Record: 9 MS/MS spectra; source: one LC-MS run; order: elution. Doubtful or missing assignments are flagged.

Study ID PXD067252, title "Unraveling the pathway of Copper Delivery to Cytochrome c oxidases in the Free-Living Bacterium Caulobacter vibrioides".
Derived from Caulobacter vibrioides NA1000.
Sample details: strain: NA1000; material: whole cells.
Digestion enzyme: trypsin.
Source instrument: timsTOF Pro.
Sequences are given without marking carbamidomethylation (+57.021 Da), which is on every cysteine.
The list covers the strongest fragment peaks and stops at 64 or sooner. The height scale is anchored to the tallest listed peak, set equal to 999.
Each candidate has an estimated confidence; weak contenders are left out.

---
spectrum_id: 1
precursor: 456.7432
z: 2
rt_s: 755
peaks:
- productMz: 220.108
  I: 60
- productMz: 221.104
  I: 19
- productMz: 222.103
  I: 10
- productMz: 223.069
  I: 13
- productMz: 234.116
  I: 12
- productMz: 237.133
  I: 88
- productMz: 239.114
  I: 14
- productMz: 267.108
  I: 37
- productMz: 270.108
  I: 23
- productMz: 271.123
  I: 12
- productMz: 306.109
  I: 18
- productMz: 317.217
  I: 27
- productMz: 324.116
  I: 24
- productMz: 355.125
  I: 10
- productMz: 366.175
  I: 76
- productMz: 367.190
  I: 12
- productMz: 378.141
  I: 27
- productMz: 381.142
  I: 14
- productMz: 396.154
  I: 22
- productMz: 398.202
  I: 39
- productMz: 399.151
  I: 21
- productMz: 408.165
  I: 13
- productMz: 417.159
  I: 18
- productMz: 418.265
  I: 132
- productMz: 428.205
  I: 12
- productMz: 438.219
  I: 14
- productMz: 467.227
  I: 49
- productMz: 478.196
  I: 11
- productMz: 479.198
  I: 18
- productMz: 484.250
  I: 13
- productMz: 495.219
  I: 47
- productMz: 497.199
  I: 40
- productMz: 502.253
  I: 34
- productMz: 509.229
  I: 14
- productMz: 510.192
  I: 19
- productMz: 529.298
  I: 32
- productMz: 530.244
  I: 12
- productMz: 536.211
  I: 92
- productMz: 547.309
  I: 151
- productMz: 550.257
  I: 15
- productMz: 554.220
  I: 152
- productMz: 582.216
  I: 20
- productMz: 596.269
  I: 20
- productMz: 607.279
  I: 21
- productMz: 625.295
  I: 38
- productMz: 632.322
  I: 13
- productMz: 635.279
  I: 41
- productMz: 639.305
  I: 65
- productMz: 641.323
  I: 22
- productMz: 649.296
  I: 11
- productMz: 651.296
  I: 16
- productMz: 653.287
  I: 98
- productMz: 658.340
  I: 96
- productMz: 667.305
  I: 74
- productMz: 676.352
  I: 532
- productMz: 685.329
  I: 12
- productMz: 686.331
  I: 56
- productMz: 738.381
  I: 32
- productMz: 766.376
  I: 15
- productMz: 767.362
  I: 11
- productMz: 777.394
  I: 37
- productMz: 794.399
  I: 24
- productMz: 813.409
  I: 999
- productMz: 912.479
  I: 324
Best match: VHEETGLK
Chance of being right: 99%
Fragment ions: 237.133 [b2], 239.114 [int. HE-28], 267.108 [int. HE], 317.217 [y3], 366.175 [b3], 378.141 [int. HEE-18], 396.154 [int. HEE], 398.202 [y7-18^2], 417.159 [int. EETG], 418.265 [y4], 467.227 [a4], 495.219 [b4], 497.199 [int. HEET], 529.298 [y5-18], 547.309 [y5], 596.269 [b5], 625.295 [a6], 635.279 [b6-18], 653.287 [b6], 658.340 [y6-18], 676.352 [y6], 738.381 [a7], 766.376 [b7], 813.409 [y7], 912.479 [precursor]

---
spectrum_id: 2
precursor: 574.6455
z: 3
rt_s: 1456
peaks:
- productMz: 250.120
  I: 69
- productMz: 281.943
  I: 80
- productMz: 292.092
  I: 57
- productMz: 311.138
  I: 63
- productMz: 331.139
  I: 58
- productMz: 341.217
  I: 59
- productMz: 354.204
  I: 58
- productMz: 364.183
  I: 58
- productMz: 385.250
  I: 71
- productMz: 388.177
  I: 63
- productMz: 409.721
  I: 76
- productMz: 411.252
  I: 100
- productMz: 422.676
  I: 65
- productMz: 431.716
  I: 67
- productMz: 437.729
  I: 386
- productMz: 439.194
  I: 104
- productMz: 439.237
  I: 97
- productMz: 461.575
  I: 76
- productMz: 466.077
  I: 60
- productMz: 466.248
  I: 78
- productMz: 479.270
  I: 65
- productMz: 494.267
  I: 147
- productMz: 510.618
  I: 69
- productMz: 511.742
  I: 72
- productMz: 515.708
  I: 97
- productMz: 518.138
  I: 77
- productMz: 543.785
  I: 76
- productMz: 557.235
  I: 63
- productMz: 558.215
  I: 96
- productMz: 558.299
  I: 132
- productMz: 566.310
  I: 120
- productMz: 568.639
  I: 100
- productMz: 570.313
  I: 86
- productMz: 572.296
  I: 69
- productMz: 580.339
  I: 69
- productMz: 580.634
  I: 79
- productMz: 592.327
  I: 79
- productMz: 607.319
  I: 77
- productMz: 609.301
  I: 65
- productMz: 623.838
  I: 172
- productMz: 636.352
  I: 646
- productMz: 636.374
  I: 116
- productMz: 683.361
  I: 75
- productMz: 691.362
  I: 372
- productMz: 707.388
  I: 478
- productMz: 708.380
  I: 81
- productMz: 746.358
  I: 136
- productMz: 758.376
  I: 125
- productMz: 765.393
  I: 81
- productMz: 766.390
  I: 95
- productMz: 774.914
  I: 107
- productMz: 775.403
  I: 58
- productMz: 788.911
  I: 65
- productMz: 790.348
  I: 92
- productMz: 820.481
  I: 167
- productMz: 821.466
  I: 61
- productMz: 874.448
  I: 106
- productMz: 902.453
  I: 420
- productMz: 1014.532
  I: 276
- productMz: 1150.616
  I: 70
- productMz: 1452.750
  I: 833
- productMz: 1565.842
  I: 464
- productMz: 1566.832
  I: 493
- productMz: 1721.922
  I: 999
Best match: GVIAHETGHLAGGHPIR
Chance of being right: 99%
Fragment ions: 341.217 [b4], 354.204 [y7^2], 385.250 [y3], 439.194 [int. AHET], 479.270 [y9^2], 543.785 [b11^2], 558.299 [y11^2], 568.639 [precursor-18^3], 572.296 [b12^2], 607.319 [b6], 636.352 [y6], 691.362 [y13^2], 707.388 [y7], 708.380 [b7], 765.393 [b8], 774.914 [y15-17^2], 820.481 [y8], 874.448 [a9], 902.453 [b9], 1452.750 [y14], 1565.842 [y15], 1566.832 [y15 M+1], 1721.922 [precursor]

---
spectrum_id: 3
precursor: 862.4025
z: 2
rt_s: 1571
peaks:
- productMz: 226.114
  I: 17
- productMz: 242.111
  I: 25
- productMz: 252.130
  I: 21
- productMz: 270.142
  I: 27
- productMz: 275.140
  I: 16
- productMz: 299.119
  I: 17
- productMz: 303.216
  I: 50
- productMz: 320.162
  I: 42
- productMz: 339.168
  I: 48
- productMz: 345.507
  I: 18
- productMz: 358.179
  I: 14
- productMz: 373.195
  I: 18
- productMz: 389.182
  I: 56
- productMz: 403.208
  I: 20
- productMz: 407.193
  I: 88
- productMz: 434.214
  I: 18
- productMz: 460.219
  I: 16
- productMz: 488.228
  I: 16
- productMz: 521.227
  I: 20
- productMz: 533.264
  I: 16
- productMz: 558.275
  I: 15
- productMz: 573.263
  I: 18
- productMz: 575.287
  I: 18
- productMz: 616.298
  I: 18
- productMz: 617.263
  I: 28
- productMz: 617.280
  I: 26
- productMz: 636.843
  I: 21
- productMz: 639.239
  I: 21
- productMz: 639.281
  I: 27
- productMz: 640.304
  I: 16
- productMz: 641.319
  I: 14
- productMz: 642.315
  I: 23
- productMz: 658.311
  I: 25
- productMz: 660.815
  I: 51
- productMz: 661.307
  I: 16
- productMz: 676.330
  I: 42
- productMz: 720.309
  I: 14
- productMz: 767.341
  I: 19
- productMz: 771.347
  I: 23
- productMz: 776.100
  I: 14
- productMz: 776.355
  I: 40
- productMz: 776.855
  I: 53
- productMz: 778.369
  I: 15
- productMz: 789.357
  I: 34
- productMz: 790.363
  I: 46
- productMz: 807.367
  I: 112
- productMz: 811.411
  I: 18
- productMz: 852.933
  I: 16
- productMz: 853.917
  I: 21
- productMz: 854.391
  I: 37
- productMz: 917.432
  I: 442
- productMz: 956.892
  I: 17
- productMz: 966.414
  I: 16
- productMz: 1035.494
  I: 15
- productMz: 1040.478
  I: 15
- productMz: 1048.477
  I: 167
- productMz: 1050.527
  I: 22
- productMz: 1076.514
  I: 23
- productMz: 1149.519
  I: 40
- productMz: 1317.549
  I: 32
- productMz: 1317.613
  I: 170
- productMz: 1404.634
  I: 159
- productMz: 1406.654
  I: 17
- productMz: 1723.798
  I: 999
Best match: TAFSPATMPATDDDKR
Chance of being right: 99%
Fragment ions: 303.216 [y2], 320.162 [b3], 389.182 [b4-18], 407.193 [b4], 533.264 [y4], 575.287 [b6], 658.311 [b7-18], 676.330 [b7], 767.341 [y14-18^2], 776.355 [y14^2], 776.855 [y14^2 M+1], 789.357 [b8-18], 807.367 [b8], 917.432 [y8], 1048.477 [y9], 1076.514 [b11], 1149.519 [y10], 1317.613 [y12], 1404.634 [y13], 1723.798 [precursor]

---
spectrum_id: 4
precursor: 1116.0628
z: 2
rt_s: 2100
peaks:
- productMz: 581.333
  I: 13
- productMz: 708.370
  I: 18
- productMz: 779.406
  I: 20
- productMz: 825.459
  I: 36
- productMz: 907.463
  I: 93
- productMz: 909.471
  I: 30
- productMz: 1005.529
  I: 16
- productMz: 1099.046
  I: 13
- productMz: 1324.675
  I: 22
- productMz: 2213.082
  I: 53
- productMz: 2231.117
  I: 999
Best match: AHGLTVEAQPWTDPVAPSQAR
Chance of being right: 60%
Fragment ions: 708.370 [b7], 779.406 [b8], 825.459 [y8], 907.463 [b9], 1324.675 [y12], 2231.117 [precursor]

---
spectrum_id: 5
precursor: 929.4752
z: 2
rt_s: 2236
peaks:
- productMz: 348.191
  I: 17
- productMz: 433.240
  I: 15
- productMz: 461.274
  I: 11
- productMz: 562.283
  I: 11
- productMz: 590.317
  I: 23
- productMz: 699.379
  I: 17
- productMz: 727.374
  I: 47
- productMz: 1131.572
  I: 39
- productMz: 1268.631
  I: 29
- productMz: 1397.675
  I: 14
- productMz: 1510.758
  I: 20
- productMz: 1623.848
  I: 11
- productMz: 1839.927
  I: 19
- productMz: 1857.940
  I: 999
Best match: AYLLEHPEVLMEASQK
Chance of being right: 90%
Fragment ions: 348.191 [b3], 433.240 [y4], 461.274 [b4], 562.283 [y5], 590.317 [b5], 699.379 [a6], 727.374 [b6], 1131.572 [y10], 1268.631 [y11], 1397.675 [y12], 1510.758 [y13], 1623.848 [y14], 1857.940 [precursor]

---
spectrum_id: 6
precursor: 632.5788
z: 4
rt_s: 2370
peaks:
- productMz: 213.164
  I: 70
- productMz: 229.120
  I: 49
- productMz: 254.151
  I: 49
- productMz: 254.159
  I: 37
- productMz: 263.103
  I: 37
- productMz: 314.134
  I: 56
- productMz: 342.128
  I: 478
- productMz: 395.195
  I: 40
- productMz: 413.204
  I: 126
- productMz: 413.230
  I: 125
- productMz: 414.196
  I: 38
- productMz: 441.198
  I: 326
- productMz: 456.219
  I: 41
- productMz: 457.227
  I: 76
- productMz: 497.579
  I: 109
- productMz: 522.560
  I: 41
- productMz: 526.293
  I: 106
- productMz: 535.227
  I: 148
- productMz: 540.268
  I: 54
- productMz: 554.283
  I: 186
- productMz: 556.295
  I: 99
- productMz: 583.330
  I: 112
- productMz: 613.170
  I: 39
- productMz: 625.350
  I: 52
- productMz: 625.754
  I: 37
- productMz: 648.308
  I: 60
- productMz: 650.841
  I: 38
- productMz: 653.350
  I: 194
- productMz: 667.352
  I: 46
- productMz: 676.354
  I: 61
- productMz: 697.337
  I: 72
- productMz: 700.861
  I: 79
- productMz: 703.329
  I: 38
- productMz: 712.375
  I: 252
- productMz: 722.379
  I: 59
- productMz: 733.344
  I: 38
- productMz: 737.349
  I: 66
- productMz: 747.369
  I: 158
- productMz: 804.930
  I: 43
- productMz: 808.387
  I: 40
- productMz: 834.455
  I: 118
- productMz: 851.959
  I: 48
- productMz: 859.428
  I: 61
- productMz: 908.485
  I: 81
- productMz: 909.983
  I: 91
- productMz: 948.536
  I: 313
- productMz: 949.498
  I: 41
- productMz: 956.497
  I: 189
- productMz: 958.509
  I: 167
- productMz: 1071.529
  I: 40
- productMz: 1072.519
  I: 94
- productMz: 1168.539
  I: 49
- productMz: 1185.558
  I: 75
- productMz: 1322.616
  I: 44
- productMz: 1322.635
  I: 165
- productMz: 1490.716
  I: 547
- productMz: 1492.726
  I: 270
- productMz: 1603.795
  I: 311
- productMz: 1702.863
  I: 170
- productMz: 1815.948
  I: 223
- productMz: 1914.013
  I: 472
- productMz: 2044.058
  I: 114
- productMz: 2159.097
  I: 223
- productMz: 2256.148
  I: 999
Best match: ATVPDEVIVLPAHNDPFEGLHTR
Chance of being right: 99%
Fragment ions: 229.120 [int. EV], 254.151 [b3-18], 342.128 [int. PDE], 413.204 [int. TVPD], 413.230 [y3], 441.198 [int. VPDE], 457.227 [int. DEVI], 497.579 [y13^3], 535.227 [int. PAHND], 554.283 [int. PDEVI], 583.330 [y5], 653.350 [int. PDEVIV], 697.337 [y12^2], 712.375 [y6], 737.349 [y13-17^2], 859.428 [y7], 908.485 [b17^2], 949.498 [y17-17^2], 956.497 [y8], 1071.529 [y9], 1168.539 [y10-17], 1185.558 [y10], 1322.616 [y11], 1490.716 [y13], 1603.795 [y14], 1702.863 [y15], 1815.948 [b17], 2044.058 [y18], 2159.097 [y19], 2256.148 [y20]

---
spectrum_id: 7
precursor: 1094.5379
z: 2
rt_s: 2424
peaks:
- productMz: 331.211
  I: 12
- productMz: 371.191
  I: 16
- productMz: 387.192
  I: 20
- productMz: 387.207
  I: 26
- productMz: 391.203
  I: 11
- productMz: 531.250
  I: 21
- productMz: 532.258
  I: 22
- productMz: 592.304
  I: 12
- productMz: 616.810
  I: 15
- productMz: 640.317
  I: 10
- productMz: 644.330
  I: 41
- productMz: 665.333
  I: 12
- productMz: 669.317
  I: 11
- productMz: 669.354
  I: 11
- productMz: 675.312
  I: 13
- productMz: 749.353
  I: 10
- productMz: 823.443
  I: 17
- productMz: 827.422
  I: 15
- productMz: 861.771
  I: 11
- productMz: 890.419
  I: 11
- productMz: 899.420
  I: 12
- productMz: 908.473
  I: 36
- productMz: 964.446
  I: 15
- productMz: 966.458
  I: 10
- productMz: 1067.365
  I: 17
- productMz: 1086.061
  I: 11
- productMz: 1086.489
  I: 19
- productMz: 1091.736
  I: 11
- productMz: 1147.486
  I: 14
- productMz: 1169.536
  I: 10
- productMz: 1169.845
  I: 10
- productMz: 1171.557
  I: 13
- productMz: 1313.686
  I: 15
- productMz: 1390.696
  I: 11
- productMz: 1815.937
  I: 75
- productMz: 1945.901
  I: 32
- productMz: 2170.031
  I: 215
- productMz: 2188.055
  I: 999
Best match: QEDPKAEHPVVMAMSFFPK
Chance of being right: 90%
Fragment ions: 669.317 [b6], 827.422 [y7], 890.419 [b16-18^2], 899.420 [b16^2], 908.473 [y16^2], 964.446 [b17-17^2], 1390.696 [y12], 1815.937 [y16], 2188.055 [precursor]

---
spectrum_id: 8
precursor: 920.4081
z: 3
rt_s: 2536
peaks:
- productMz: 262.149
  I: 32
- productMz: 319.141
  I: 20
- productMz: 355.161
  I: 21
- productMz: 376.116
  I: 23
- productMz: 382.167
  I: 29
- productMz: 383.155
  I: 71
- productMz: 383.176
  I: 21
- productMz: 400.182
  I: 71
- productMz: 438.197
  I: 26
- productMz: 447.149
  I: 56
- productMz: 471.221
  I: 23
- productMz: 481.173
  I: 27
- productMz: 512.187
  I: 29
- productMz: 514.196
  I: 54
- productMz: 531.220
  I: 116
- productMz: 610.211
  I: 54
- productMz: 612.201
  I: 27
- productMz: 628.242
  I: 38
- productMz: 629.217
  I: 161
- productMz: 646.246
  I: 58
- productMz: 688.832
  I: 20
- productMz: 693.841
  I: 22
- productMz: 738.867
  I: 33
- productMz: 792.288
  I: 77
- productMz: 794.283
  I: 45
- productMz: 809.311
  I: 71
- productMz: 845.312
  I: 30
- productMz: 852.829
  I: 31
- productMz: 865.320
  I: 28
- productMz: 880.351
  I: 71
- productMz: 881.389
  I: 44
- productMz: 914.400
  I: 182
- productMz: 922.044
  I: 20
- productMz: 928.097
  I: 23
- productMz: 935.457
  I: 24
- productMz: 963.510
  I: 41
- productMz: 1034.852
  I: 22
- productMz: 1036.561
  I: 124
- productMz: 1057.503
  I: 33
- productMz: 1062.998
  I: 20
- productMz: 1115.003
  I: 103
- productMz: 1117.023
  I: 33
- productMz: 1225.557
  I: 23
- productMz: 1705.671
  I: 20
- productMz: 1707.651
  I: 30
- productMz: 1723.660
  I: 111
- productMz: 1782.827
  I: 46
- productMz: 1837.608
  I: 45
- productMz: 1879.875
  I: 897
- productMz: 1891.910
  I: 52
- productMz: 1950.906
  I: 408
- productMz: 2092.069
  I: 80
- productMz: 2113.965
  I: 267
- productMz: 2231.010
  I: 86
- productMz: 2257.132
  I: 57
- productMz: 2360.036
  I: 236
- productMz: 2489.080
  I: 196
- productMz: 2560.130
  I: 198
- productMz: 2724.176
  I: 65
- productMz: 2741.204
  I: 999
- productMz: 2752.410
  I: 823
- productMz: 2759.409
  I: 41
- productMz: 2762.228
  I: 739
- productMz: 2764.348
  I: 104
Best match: QAAEMDYAPCFNMGHPLAFQFASR
Chance of being right: 90%
Fragment ions: 262.149 [y2], 376.116 [int. EMD], 382.167 [b4-18], 383.155 [b4-17], 400.182 [b4], 481.173 [int. MDYA], 514.196 [b5-17], 531.220 [b5], 628.242 [b6-18], 629.217 [b6-17], 646.246 [b6], 792.288 [b7-17], 809.311 [b7], 880.351 [b8], 914.400 [precursor-18^3], 1036.561 [y9], 1057.503 [y18^2], 1115.003 [y19^2], 1705.671 [b15-18], 1723.660 [b15], 1782.827 [y15], 1879.875 [y16], 1950.906 [y17], 2113.965 [y18], 2360.036 [y20], 2489.080 [y21], 2560.130 [y22]

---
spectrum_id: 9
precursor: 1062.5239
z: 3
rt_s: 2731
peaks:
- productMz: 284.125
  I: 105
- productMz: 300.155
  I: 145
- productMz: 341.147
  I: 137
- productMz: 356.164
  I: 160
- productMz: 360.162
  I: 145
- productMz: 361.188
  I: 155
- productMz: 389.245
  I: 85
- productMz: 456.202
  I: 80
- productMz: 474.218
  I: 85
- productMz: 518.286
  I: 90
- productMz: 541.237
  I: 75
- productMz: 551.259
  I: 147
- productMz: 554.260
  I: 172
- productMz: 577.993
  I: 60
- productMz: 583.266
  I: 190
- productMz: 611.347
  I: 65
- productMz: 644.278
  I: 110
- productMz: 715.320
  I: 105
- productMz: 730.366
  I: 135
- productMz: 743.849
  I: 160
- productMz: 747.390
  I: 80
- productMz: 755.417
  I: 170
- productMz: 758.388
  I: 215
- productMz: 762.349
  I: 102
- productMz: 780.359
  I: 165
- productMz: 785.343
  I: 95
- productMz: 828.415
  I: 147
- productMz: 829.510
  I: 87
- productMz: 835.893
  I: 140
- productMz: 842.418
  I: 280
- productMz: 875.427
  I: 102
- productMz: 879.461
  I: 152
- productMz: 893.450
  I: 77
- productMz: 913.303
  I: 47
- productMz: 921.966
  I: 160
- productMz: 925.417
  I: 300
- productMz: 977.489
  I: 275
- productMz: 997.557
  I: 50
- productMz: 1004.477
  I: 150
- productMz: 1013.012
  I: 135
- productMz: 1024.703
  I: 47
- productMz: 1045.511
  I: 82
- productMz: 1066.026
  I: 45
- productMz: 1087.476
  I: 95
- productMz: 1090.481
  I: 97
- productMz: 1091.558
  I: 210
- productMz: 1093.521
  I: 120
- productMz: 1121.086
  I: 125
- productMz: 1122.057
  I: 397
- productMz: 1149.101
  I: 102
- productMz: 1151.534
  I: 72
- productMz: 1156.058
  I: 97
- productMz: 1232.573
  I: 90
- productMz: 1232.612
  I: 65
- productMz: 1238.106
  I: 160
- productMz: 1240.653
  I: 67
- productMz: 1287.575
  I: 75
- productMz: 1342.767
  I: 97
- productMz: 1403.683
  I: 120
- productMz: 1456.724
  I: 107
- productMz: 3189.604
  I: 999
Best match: KFEQNVEEPADQAALLGLYGHLEDELEK
Chance of being right: 90%
Fragment ions: 284.125 [int. PAD], 389.245 [y3], 518.286 [y4], 551.259 [b9^2], 743.849 [b13^2], 758.388 [y13^2], 762.349 [y6], 835.893 [b15^2], 875.427 [b7], 977.489 [b18^2], 1004.477 [b8], 1091.558 [y20^2], 1156.058 [b21^2], 1232.573 [y10], 1287.575 [b11]